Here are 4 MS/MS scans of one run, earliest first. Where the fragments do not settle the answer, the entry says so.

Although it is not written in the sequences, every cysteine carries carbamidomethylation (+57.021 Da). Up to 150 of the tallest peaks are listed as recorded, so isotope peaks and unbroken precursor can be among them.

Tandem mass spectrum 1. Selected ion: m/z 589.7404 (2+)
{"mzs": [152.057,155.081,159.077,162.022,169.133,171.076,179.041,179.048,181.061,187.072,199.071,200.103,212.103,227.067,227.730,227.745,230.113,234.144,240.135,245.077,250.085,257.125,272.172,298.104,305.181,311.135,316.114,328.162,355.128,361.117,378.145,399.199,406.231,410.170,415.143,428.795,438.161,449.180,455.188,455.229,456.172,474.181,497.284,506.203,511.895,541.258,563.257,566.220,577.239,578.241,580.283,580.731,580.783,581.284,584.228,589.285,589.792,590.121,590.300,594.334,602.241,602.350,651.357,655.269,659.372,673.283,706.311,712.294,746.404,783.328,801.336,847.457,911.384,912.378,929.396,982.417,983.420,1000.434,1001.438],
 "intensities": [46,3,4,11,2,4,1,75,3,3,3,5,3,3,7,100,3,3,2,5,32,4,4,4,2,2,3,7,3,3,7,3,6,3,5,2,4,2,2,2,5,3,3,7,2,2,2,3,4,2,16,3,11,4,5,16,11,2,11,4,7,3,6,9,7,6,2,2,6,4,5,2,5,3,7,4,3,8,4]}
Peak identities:
159.077	internal GT
179.048	y1
187.072	internal DA
200.103	internal QA
212.103	internal TQ-H2O
227.067	b2-H2O
230.113	internal TQ
245.077	b2
250.085	y2
257.125	internal QAG
298.104	b3-H2O
316.114	b3
328.162	internal QAGA
355.128	b4-H2O
361.117	y3-NH3
378.145	y3
449.180	y4
456.172	b5-H2O
474.181	b5
506.203	y5
577.239	y6
578.241	y6 isotope
580.731	parent-H2O++
584.228	b6-H2O
602.241	b6
655.269	b7-H2O
673.283	b7
712.294	b8-H2O
783.328	b9-H2O
801.336	b9
911.384	b10-H2O
929.396	b10
982.417	b11-H2O
983.420	b11-H2O isotope
1000.434	b11
1001.438	b11 isotope
Peptide candidates:
- EDAGTQAGAQAC, 0.99
Modifications: only the fixed ones
Elemental formula: C44H71N15O21S
Calculated monoisotopic mass: 1177.4670 Da
Intensity explained: 43%
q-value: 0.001

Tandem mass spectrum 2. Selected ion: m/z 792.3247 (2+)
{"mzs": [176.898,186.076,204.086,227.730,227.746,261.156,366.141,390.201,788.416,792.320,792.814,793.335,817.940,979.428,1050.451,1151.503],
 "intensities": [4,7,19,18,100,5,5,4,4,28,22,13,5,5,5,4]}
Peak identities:
261.156	y2
792.320	parent++
979.428	y8
1050.451	y9
1151.503	y10
Peptide candidates:
- TGNCTATDQN(deam)CVNK, 0.70
- TGNCTATDQNCVN(deam)K, 0.10
- TGNCTATDQ(deam)NCVNK, 0.05

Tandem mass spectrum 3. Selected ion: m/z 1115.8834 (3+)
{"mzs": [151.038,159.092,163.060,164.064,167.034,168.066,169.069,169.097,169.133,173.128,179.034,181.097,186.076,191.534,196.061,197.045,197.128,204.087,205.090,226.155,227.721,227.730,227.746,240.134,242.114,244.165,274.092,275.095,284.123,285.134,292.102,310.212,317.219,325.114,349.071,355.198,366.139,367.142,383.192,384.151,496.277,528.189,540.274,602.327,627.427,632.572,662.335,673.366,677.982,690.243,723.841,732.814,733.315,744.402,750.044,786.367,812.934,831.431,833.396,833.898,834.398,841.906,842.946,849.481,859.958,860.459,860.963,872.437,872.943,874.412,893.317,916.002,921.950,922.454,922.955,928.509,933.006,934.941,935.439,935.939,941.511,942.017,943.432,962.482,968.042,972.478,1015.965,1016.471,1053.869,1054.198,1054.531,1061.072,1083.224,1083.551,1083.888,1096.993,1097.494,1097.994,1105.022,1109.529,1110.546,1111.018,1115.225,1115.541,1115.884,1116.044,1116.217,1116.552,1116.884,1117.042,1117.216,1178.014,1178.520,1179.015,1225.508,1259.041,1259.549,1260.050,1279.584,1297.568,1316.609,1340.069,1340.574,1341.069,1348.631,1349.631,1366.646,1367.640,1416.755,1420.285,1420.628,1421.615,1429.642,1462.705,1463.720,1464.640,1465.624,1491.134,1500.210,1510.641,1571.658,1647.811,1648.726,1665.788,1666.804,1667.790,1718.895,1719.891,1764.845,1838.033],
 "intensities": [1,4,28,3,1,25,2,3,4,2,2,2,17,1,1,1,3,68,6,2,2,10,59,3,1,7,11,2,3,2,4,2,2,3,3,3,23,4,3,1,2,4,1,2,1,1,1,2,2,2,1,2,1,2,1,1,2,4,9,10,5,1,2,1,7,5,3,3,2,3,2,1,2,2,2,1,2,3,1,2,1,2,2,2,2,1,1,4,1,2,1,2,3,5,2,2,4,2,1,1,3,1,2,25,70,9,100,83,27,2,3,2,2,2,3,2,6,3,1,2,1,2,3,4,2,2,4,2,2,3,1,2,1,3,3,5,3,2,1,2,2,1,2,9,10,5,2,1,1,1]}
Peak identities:
226.155	y2-H2O
244.165	y2
284.123	b3
355.198	y3-H2O
383.192	b4
496.277	b5
662.335	y6
732.814	y14++
733.315	y14++ isotope
874.412	y8
933.006	b18-NH3++
941.511	b18++
942.017	b18++ isotope
943.432	y9-H3PO4
1061.072	b21++
1083.224	parent-H3PO4+++
1083.551	parent-H3PO4+++ isotope
1083.888	parent-H3PO4+++ 2nd isotope
1115.884	parent+++
1116.217	parent+++ isotope
1116.552	parent+++ 2nd isotope
1116.884	parent+++ 3rd isotope
1225.508	y11
1366.646	y14-H3PO4
1367.640	y14-H3PO4 isotope
1416.755	b13
1464.640	y14
Peptide candidates:
- ADPVLLNNHSNLKPAPTVPAAPSS(ph)PDTTSEPK, 0.70
- ADPVLLNNHSNLKPAPTVPAAPS(ph)SPDTTSEPK, 0.15

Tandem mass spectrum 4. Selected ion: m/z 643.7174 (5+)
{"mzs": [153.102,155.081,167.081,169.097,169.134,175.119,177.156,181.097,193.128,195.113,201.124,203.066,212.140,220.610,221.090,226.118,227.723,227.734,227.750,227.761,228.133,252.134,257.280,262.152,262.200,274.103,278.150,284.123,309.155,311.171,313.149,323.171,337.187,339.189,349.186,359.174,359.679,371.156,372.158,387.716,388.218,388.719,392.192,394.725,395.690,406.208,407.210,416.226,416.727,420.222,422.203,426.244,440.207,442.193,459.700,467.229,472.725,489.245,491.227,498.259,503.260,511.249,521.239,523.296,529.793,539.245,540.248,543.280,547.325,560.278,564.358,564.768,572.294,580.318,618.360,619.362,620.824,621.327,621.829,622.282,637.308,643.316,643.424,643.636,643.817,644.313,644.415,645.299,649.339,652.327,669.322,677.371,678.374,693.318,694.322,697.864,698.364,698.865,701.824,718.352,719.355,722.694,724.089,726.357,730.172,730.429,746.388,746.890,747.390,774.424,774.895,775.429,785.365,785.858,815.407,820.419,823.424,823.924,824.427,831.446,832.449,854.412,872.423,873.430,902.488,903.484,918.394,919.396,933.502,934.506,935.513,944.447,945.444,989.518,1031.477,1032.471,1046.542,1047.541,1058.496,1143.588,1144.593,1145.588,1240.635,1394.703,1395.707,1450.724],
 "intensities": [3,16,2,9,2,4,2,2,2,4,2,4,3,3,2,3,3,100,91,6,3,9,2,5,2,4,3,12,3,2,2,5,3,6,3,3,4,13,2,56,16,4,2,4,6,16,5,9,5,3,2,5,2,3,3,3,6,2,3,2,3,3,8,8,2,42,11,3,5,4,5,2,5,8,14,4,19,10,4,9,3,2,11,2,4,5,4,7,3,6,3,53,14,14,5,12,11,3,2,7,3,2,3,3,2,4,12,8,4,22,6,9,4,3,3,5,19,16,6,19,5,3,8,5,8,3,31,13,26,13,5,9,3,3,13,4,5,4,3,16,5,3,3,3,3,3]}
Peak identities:
155.081	internal PG
169.097	internal PA
175.119	y1
195.113	internal PP
203.066	internal SD
226.118	internal APG
252.134	internal PGP
262.152	y5++
274.103	internal ASD
284.123	internal PAD
309.155	internal GPPG
313.149	internal PGSA
323.171	internal PAPG
337.187	internal PPAA
339.189	y7++
349.186	internal PGPP
371.156	internal PADS
372.158	internal PADS isotope
387.716	y8++
388.218	y8++ isotope
388.719	y8++ 2nd isotope
406.208	internal PGPPG
407.210	internal PGPPG isotope
416.226	y9++
416.727	y9++ isotope
420.222	internal PAPGP
426.244	y4
442.193	internal PAASD
503.260	internal PGPPGP
523.296	y5
539.245	internal PPAASD
540.248	internal PPAASD isotope
547.325	b6-H3PO4
572.294	y13++
580.318	y6
618.360	b7-H3PO4
619.362	b7-H3PO4 isotope
620.824	y14++
621.327	y14++ isotope
621.829	y14++ 2nd isotope
649.339	y15++
677.371	y7
678.374	y7 isotope
697.864	y16++
698.364	y16++ isotope
698.865	y16++ 2nd isotope
746.388	y17++
746.890	y17++ isotope
747.390	y17++ 2nd isotope
774.424	y8
774.895	y18++
775.429	y8 isotope
785.365	b8-H2O
820.419	b9-H3PO4
823.424	y19++
823.924	y19++ isotope
824.427	y19++ 2nd isotope
831.446	y9
832.449	y9 isotope
902.488	y10
903.484	y10 isotope
918.394	b9
919.396	b9 isotope
933.502	b10-H3PO4
934.506	b10-H3PO4 isotope
935.513	b10-H3PO4 2nd isotope
989.518	y11
1031.477	b10
1046.542	y12
1047.541	y12 isotope
1143.588	y13
1144.593	y13 isotope
1145.588	y13 2nd isotope
1240.635	y14
1394.703	y16
1395.707	y16 isotope
Peptide candidates:
- VVT(ph)PPAASDIPADSPAPGPPGPPGSAGPPGPPGPR, 0.95
- VVTPPAAS(ph)DIPADSPAPGPPGPPGSAGPPGPPGPR, 0.05
Modifications: phosphorylation on T3
Elemental formula: C140H217N38O47P
Calculated monoisotopic mass: 3213.5496 Da
Intensity explained: 62%
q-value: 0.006

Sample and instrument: Proteins were digested with trypsin. The method of fragmentation was HCD.